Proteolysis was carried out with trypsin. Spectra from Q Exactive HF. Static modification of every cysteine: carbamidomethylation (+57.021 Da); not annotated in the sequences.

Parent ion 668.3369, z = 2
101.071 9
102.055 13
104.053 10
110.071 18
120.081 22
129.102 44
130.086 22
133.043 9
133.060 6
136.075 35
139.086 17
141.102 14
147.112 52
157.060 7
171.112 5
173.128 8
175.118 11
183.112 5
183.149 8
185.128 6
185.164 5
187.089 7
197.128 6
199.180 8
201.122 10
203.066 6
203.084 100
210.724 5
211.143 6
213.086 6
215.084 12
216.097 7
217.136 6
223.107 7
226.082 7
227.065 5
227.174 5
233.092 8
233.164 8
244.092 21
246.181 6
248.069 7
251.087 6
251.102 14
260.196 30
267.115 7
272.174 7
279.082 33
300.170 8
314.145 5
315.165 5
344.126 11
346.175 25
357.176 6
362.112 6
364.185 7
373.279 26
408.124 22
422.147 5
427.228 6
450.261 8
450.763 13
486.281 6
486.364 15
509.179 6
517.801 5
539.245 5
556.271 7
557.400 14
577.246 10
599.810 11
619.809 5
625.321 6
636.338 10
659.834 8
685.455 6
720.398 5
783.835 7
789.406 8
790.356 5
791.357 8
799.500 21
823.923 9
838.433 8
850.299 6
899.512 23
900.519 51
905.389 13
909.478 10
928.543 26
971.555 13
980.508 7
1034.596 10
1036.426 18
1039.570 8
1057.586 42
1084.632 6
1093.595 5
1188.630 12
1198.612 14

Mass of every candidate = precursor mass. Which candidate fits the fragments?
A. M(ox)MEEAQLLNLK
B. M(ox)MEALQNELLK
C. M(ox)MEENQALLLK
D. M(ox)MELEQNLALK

C
How many b and y ions does each candidate match? 8 for A, 8 for B, 13 for C and 7 for D.

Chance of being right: 0.90
Next best: MM(ox)EENQALLLK, 0.05
Interpreted peaks, assuming the first: 101.071 -> immonium Q | 102.055 -> immonium E | 104.053 -> immonium M | 129.102 -> y1-18 | 130.086 -> y1-17 | 147.112 -> y1 | 215.084 -> b2-64 | 251.087 -> a2 | 260.196 -> y2 | 279.082 -> b2 | 314.145 -> int(NQA) | 344.126 -> b3-64 | 373.279 -> y3 | 408.124 -> b3 | 427.228 -> int(NQAL) | 486.364 -> y4 | 557.400 -> y5 | 636.338 -> p-64^2 | 685.455 -> y6 | 799.500 -> y7 | 850.299 -> b7 | 928.543 -> y8 | 1039.570 -> y9-18 | 1057.586 -> y9 | 1188.630 -> y10